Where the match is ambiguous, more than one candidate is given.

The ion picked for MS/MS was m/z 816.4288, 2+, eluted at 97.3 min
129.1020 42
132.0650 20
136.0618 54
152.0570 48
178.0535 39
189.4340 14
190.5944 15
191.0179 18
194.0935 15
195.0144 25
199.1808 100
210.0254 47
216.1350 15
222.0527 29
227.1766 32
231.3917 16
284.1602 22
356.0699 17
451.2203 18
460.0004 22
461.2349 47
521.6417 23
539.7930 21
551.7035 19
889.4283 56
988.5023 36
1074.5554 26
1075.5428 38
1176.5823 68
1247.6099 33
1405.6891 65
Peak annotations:
461.2349,y4
889.4283,y8
988.5023,y9 +V
1075.5428,y10 +S
1176.5823,y11 +T
1247.6099,y12 +A
1405.6891,y14 +GT
227.1766,b2 +LI
129.1020,y1-H2O
199.1808,a2
Putative peptide: LIGTATSVDEAIANEK
Certainty: strong, 90%
Alternatives: none
Modifications: none | Chemical formula: C69H118N18O27 | Theoretical neutral mass: 1630.8414 Da | Error: +1.0 ppm | Bonds covered: 7 of 15 | Taxon: Staphylococcus aureus | Observed mass: 1630.843 Da | Order not fixed by the main ion series: G3-T4, D9-I12, A13-K16

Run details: The sample originates from Staphylococcus aureus. Conditions of this sample: material: cytoplasmic proteins; method: label-free nanoLC-MS/MS. Cleavage enzyme: trypsin.